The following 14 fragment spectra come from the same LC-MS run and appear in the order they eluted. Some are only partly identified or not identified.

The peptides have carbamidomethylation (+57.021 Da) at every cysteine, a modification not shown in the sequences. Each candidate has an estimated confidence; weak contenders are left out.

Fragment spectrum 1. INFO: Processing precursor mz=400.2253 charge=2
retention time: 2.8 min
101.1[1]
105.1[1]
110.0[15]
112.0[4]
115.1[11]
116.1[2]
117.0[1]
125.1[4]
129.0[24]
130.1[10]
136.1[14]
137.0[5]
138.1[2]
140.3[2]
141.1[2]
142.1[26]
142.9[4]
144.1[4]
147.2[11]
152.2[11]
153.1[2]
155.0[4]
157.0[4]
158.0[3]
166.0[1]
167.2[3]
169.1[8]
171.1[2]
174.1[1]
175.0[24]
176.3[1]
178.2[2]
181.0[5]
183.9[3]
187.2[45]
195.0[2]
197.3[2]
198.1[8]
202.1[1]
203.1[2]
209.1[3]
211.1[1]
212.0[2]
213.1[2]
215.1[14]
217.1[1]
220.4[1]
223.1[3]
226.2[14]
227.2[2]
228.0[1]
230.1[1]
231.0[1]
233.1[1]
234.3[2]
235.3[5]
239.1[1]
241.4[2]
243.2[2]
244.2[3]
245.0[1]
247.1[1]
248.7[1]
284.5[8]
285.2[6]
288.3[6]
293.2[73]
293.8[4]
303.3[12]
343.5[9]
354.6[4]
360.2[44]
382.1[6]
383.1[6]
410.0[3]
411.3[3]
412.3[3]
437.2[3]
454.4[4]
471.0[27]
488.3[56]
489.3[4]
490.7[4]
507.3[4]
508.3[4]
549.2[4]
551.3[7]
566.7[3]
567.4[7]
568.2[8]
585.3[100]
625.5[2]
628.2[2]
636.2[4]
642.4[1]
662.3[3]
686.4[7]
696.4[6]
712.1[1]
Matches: unknown

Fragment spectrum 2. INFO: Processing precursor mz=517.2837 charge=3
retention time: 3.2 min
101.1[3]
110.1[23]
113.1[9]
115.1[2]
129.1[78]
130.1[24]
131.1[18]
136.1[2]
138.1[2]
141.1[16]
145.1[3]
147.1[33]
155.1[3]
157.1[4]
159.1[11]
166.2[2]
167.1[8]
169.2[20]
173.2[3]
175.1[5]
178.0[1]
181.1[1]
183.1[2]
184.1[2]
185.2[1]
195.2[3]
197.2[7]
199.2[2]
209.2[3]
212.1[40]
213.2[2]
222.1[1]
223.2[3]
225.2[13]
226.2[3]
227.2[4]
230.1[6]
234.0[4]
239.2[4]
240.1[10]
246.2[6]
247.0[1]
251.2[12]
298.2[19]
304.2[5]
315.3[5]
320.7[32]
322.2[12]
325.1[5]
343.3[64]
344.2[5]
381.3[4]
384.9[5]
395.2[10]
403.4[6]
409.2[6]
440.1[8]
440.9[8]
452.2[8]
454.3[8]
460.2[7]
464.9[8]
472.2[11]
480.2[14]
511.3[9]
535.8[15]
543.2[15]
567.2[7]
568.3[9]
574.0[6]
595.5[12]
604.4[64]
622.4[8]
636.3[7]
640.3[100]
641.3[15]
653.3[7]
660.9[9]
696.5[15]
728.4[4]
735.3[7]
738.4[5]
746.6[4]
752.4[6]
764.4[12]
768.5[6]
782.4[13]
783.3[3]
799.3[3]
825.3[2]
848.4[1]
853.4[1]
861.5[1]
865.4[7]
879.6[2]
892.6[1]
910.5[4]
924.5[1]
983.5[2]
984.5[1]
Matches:
  GTALHSSQKPAEPVK: firm, 99%
Chemical formula: C67H112N20O22; Mass error: +2.1 ppm; Residues whose order the peaks leave open: G1-T2, L4-H5, S7-Q8
Annotated peaks: {"110.1": "immonium H", "129.1": "y_1-H2O", "141.1": "b_2-H2O", "147.1": "y_1", "159.1": "b_2", "212.1": "b_3-H2O", "230.1": "b_3", "246.2": "y_2", "320.7": "y_6^2+", "343.3": "y_3", "384.9": "y_7^2+", "452.2": "a_5", "454.3": "y_4-H2O", "464.9": "y_13^3+", "472.2": "y_4", "480.2": "b_5", "511.3": "precursor-H2O^3+", "535.8": "y_10^2+", "543.2": "y_5", "567.2": "b_6", "595.5": "b_12-H2O^2+ or y_11-H2O^2+", "604.4": "y_11^2+ or b_12^2+", "622.4": "y_6-H2O", "640.3": "y_6", "641.3": "y_6 isotope", "660.9": "y_12^2+", "696.5": "y_13^2+", "764.4": "b_8-H2O", "768.5": "y_7", "782.4": "b_8", "783.3": "b_8 isotope", "910.5": "b_9", "983.5": "y_9", "984.5": "y_9 isotope"}

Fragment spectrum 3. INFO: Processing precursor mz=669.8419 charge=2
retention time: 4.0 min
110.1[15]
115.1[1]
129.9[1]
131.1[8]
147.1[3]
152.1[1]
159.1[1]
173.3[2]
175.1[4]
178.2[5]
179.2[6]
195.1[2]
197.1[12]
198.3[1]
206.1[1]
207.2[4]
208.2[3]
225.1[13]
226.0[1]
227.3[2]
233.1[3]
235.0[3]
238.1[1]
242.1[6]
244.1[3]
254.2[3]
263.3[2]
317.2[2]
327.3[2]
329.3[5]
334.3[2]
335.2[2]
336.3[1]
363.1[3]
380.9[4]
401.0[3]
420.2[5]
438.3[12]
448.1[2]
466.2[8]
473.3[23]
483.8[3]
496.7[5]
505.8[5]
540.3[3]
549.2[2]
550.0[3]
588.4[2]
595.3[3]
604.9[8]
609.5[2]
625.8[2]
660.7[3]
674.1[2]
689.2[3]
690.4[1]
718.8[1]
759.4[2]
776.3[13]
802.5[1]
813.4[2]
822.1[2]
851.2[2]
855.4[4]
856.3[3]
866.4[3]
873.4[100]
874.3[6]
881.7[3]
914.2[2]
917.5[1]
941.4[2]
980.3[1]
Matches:
  LQSHPSTDGGLAR: firm, 99%
Chemical formula: C55H91N19O20; Mass error: +0.4 ppm; Residues whose order the peaks leave open: L1-Q2, S6-T7, G9-A12
Annotated peaks: {"110.1": "immonium H", "175.1": "y_1", "225.1": "b_2-NH3", "242.1": "b_2", "329.3": "b_3", "438.3": "a_4", "466.2": "b_4", "473.3": "y_5", "505.8": "y_10^2+", "549.2": "y_11^2+", "588.4": "y_6", "776.3": "y_8", "855.4": "y_9-H2O", "866.4": "b_8", "873.4": "y_9", "874.3": "y_9 isotope"}

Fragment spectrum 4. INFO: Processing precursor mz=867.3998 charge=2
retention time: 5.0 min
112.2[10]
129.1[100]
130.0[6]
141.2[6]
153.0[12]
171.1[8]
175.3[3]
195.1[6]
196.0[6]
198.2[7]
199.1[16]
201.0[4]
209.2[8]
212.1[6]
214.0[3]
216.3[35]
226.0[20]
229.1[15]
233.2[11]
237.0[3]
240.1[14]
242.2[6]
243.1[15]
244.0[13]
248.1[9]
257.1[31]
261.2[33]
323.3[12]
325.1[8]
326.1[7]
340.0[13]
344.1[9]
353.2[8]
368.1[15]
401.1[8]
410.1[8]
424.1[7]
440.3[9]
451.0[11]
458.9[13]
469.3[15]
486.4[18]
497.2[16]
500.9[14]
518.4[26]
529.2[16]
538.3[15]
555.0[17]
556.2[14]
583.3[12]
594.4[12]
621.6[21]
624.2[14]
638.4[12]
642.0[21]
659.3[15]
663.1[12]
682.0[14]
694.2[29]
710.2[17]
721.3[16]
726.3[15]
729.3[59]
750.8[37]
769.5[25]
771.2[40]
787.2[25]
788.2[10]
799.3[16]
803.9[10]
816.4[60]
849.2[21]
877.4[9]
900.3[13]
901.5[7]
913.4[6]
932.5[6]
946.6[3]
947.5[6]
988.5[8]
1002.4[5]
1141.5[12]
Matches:
  SKQGAEWMSPNQENK: firm, 98%
Chemical formula: C72H112N22O26S; Mass error: +0.7 ppm; Residues whose order the peaks leave open: S1-K2, A5-W7, P10-N11, Q12-E13, N14-K15
Annotated peaks: {"129.1": "y_1-H2O", "198.2": "b_2-H2O", "199.1": "b_2-NH3", "216.3": "b_2", "243.1": "y_2-H2O", "261.2": "y_2", "344.1": "b_3", "401.1": "b_4", "518.4": "y_4", "583.3": "b_6-H2O", "729.3": "y_6", "750.8": "y_13-H2O^2+", "769.5": "b_7-H2O", "787.2": "b_7", "788.2": "b_7 isotope", "799.3": "y_7-NH3", "816.4": "y_7", "900.3": "b_8-H2O", "901.5": "b_8-NH3", "947.5": "y_8"}

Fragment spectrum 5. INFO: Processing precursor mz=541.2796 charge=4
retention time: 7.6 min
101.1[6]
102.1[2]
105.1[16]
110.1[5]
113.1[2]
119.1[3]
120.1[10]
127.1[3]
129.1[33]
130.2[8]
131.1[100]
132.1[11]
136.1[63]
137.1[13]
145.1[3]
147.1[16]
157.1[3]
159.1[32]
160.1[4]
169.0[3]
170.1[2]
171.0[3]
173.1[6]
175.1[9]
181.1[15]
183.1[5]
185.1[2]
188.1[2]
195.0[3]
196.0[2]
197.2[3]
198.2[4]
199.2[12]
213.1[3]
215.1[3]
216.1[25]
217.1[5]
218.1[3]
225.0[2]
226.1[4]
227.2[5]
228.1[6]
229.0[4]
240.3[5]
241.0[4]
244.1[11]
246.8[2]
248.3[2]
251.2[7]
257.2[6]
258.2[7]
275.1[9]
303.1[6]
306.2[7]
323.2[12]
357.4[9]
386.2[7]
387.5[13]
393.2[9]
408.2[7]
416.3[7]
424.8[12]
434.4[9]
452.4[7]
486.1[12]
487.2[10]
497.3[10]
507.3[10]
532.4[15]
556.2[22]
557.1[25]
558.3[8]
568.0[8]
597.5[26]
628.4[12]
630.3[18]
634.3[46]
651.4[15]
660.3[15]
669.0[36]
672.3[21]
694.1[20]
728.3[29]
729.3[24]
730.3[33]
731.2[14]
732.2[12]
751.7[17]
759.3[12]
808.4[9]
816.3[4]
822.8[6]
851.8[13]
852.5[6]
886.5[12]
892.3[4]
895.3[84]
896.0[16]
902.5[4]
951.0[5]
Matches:
  SASQSSLDKLDQELKEQQK: firm, 99%
Chemical formula: C89H152N26O36; Mass error: +1.4 ppm; Residues whose order the peaks leave open: S1-A2, S3-Q4, K9-Q12, E16-Q17
Annotated peaks: {"129.1": "y_1-H2O", "131.1": "a_2", "147.1": "y_1", "159.1": "b_2", "275.1": "y_2", "386.2": "y_3-NH3", "387.5": "y_6^2+", "532.4": "y_4", "630.3": "y_10^2+ or b_17^3+", "660.3": "y_5", "669.0": "y_17^3+", "694.1": "y_11^2+", "751.7": "y_12^2+", "759.3": "b_8-NH3", "808.4": "y_13^2+", "851.8": "y_14^2+", "895.3": "y_15^2+", "902.5": "y_7"}

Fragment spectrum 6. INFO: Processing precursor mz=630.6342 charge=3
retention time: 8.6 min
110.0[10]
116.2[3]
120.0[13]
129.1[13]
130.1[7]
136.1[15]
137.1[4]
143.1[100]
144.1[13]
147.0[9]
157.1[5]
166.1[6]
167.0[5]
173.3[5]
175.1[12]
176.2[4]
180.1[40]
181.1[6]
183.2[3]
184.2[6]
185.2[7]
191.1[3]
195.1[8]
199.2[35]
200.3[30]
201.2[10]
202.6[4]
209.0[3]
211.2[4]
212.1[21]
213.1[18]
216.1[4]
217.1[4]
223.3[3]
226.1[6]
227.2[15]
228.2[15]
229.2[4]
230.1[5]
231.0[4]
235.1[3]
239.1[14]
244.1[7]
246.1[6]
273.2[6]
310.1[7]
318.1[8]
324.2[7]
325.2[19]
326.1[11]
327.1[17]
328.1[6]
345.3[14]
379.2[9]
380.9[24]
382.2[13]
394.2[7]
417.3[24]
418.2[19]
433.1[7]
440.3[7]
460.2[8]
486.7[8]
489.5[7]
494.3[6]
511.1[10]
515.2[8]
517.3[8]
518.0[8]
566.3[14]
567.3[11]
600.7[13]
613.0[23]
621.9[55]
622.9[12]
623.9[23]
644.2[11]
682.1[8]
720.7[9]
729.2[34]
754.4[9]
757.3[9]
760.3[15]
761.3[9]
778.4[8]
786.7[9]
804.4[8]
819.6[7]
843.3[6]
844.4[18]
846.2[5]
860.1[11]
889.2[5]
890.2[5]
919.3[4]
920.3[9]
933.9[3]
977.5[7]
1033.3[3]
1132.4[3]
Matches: no confident match

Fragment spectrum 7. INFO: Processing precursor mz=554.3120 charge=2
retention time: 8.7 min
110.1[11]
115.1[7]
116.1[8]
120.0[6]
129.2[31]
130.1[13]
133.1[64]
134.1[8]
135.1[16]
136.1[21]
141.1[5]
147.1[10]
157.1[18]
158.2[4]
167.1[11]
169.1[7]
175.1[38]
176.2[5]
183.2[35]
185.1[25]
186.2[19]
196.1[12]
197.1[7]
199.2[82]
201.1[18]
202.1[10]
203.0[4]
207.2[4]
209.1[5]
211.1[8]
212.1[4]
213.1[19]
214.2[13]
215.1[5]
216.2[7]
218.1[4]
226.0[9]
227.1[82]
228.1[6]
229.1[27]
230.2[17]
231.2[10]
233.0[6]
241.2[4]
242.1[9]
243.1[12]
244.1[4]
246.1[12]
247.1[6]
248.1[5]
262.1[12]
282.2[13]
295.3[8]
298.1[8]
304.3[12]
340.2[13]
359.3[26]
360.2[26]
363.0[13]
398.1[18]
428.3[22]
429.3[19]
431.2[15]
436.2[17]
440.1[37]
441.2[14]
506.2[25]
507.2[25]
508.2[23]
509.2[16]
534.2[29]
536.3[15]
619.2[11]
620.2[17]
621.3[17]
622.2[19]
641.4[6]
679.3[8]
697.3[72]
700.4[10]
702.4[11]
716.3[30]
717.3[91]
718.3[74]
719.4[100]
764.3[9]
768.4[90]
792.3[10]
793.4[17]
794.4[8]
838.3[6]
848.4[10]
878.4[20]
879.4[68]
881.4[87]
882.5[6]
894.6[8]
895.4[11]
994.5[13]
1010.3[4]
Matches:
  LLLAYNSSAR: good, 95%
Chemical formula: C49H82N14O15; Mass error: +0.9 ppm; Residues whose order the peaks leave open: N6-S8
Annotated peaks: {"136.1": "immonium Y", "157.1": "y_1-H2O", "175.1": "y_1", "199.2": "a_2", "209.1": "b_2-H2O", "227.1": "b_2", "229.1": "y_2-NH3", "246.1": "y_2", "340.2": "b_3", "534.2": "y_5", "679.3": "y_6-H2O", "697.3": "y_6", "768.4": "y_7", "881.4": "y_8", "882.5": "y_8 isotope", "994.5": "y_9"}

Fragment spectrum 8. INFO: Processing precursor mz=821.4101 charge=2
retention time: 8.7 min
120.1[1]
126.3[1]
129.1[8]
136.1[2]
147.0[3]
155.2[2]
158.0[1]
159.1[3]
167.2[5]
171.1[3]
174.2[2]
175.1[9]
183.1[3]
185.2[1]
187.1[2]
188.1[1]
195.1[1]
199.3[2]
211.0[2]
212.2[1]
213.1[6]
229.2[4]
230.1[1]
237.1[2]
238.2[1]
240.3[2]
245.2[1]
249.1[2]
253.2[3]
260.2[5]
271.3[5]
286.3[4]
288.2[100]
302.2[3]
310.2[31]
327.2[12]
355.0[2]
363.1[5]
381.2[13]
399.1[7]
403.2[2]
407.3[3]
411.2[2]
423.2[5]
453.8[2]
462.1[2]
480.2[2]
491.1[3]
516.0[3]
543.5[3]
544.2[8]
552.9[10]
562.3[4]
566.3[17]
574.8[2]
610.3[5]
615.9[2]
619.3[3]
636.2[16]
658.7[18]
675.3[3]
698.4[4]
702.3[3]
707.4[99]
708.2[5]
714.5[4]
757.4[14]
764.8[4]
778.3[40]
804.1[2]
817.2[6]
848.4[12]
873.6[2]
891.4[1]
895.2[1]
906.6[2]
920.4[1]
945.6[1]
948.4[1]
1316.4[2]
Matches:
  IDPPDPTKPDYDIR: firm, 99%
Chemical formula: C73H112N18O25; Mass error: +0.6 ppm; Residues whose order the peaks leave open: P6-T7, P9-D10
Annotated peaks: {"136.1": "immonium Y", "175.1": "y_1", "229.2": "b_2", "288.2": "y_2", "403.2": "y_3", "423.2": "b_4", "544.2": "y_9-H2O^2+ or y_9-NH3^2+", "552.9": "y_9^2+", "566.3": "y_4", "610.3": "y_10^2+", "658.7": "y_11^2+", "698.4": "y_12-H2O^2+", "707.4": "y_12^2+", "764.8": "y_13^2+", "778.3": "y_6", "906.6": "y_7"}

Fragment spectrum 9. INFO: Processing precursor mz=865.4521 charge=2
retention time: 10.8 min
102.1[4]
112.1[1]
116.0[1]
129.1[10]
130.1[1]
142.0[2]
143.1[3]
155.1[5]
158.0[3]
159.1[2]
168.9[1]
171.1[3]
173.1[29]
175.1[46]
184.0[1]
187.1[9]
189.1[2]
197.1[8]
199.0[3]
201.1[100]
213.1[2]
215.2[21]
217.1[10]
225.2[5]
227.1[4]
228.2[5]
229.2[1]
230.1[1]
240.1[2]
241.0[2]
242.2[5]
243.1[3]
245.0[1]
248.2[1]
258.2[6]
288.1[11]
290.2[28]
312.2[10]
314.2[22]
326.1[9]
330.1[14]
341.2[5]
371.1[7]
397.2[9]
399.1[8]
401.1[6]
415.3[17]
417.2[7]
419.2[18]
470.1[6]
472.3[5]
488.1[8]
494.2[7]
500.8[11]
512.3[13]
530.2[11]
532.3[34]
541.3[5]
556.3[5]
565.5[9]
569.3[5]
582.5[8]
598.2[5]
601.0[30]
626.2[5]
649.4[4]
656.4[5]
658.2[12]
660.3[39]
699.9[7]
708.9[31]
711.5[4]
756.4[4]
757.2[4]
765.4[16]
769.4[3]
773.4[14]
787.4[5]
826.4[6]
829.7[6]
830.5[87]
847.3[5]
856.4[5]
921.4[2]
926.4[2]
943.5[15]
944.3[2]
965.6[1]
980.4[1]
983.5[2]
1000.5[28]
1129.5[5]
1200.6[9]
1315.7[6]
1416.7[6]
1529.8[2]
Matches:
  AEITDAEGLGLKLEDR: firm, 99%
Chemical formula: C73H124N20O28; Mass error: +0.1 ppm; Residues whose order the peaks leave open: A1-E2
Annotated peaks: {"158.0": "y_1-NH3", "173.1": "a_2", "175.1": "y_1", "201.1": "b_2", "290.2": "y_2", "314.2": "b_3", "397.2": "b_4-H2O", "401.1": "y_3-H2O", "415.3": "b_4", "419.2": "y_3", "472.3": "y_8^2+", "500.8": "y_9^2+", "512.3": "b_5-H2O", "530.2": "b_5", "532.3": "y_4", "565.5": "y_10^2+", "601.0": "y_11^2+", "656.4": "b_13^2+", "658.2": "y_12^2+", "660.3": "y_5", "699.9": "y_13-H2O^2+", "708.9": "y_13^2+", "765.4": "y_14^2+", "769.4": "b_8-H2O", "773.4": "y_6", "787.4": "b_8", "830.5": "y_7", "856.4": "precursor-H2O^2+", "943.5": "y_8", "944.3": "y_8 isotope", "1000.5": "y_9", "1129.5": "y_10", "1200.6": "y_11", "1315.7": "y_12", "1416.7": "y_13", "1529.8": "y_14"}

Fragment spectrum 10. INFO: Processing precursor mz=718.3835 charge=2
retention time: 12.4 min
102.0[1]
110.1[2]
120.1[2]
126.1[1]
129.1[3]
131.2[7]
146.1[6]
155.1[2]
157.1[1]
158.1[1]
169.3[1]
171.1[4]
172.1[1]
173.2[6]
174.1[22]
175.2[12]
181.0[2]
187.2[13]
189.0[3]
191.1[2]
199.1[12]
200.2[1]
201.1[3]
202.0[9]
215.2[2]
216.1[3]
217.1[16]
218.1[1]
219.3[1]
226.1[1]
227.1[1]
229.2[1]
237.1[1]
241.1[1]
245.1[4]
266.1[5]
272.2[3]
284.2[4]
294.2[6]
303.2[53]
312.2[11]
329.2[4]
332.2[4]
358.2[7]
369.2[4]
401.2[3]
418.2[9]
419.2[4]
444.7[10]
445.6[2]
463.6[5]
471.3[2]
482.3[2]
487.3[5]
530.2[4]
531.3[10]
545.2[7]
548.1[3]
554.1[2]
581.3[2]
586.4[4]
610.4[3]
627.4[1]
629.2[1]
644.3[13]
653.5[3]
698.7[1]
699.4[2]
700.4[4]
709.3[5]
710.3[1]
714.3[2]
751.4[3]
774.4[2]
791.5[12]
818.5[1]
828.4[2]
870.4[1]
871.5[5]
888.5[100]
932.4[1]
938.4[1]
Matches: no confident match

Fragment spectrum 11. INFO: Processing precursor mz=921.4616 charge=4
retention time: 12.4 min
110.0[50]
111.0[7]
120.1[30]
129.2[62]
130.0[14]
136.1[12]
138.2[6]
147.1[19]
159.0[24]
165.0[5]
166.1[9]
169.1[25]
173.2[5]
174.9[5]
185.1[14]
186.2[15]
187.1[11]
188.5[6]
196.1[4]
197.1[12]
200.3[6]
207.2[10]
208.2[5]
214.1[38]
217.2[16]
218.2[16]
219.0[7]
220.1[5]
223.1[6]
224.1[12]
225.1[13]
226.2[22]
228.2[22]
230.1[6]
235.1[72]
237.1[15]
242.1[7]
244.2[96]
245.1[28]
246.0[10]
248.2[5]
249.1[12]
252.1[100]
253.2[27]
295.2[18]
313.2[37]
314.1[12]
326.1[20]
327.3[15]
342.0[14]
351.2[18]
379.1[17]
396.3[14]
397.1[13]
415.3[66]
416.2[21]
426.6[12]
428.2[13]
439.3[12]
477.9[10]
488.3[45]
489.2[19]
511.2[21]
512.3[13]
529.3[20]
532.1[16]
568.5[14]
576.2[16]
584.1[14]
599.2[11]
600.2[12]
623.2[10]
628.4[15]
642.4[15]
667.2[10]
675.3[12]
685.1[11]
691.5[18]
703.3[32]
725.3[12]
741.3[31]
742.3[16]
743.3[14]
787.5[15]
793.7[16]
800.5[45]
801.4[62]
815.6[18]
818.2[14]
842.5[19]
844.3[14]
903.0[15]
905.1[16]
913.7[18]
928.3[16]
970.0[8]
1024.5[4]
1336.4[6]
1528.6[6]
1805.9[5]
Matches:
  NHYLNVTPNNLVHIYSPDSGDGSFLKPSQPFPK: firm, 99%
Chemical formula: C168H248N44O50; Mass error: -1.2 ppm; Residues whose order the peaks leave open: N1-H2, L4-N5, P8-I14, Y15-K26, S28-Q29
Annotated peaks: {"110.0": "immonium H", "120.1": "immonium F", "129.2": "y_1-H2O", "136.1": "immonium Y", "147.1": "y_1", "196.1": "y_3^2+", "224.1": "a_2", "226.2": "y_2-H2O", "235.1": "b_2-NH3", "244.2": "y_2", "252.1": "b_2", "415.3": "b_3", "416.2": "b_3 isotope", "488.3": "y_4", "489.2": "y_4 isotope", "511.2": "b_4-NH3", "642.4": "b_5", "703.3": "y_6", "741.3": "b_6", "742.3": "b_6 isotope", "800.5": "y_7", "815.6": "b_14^2+", "842.5": "b_7", "1024.5": "y_9-NH3"}

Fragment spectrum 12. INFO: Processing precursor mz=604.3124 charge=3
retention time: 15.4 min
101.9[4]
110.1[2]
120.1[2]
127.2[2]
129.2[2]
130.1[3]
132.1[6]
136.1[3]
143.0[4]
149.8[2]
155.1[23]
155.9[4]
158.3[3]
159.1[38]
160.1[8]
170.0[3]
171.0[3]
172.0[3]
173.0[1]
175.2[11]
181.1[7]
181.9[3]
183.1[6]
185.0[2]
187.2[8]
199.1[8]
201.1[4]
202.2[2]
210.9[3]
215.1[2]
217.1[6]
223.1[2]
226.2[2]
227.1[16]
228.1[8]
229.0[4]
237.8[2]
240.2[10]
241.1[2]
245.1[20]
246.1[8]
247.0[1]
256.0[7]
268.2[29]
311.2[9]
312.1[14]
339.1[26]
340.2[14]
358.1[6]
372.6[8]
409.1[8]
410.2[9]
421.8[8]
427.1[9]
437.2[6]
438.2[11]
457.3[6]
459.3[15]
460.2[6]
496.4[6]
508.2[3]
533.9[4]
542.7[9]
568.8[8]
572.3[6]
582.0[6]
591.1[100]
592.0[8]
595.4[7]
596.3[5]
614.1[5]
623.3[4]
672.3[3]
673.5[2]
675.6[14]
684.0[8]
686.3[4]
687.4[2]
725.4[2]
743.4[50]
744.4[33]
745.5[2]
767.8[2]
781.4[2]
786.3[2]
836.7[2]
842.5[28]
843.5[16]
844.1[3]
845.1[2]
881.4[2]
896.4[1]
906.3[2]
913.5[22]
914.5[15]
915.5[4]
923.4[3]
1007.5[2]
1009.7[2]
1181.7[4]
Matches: not identified

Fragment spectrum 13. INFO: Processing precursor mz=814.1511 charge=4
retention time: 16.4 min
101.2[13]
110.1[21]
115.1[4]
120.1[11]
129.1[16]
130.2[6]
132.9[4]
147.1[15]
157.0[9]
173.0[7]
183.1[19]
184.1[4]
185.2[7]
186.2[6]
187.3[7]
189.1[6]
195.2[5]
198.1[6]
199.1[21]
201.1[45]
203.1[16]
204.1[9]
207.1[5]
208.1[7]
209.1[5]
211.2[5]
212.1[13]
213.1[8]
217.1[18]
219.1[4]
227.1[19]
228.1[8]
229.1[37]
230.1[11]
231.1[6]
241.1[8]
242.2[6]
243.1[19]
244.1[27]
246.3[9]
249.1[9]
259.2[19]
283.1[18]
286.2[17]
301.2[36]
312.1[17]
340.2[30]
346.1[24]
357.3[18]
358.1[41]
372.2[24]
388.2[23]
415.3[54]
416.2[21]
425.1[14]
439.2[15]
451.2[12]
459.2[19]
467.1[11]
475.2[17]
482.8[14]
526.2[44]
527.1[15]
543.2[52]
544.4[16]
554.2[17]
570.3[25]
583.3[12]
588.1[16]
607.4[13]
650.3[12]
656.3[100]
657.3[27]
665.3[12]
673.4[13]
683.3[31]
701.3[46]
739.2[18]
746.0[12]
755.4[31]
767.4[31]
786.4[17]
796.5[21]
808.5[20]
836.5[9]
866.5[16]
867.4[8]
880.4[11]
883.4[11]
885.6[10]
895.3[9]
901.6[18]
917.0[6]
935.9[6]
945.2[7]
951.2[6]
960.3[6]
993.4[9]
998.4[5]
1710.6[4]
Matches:
  LDGVSSHALSDSSTEFMHQIIDQVLQGGPGK: firm, 99%
Chemical formula: C139H221N39O49S; Mass error: +1.0 ppm; Residues whose order the peaks leave open: L1-D2, V4-A8, S10-I21, D22-Q23
Annotated peaks: {"110.1": "immonium H", "115.1": "b_2^2+", "120.1": "immonium F", "129.1": "y_1-H2O", "147.1": "y_1", "201.1": "a_2", "204.1": "y_2", "208.1": "y_5^2+", "211.2": "b_2-H2O", "229.1": "b_2", "283.1": "y_3-H2O", "286.2": "b_3", "301.2": "y_3", "340.2": "y_4-H2O", "358.1": "y_4", "415.3": "y_5", "416.2": "y_5 isotope", "526.2": "y_6-NH3", "527.1": "y_6-NH3 isotope", "543.2": "y_6", "656.3": "y_7", "657.3": "y_7 isotope", "755.4": "y_8", "767.4": "b_8", "808.5": "b_16-H2O^2+", "866.5": "y_9-NH3", "867.4": "y_9-NH3 isotope", "880.4": "b_9", "883.4": "y_9 or b_17^2+", "998.4": "y_10"}

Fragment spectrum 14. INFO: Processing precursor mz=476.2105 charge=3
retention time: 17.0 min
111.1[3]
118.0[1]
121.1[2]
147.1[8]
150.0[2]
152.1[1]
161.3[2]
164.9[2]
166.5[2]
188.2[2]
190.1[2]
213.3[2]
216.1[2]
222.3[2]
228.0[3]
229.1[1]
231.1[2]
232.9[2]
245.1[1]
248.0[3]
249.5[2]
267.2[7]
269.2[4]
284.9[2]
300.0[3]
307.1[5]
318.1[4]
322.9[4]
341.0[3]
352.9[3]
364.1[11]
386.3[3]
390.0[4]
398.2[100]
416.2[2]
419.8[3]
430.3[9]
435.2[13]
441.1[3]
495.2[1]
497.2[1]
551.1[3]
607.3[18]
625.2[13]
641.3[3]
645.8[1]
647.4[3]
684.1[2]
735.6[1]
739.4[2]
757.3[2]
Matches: unknown

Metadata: Cell lysates digested, fractionated, analysed by LC-MS/MS on an Orbitrap Fusion Lumos. Proteins were cut into peptides with trypsin. Instrument for these spectra: Orbitrap Fusion Lumos. Fragment m/z values are accurate only to about 0.5.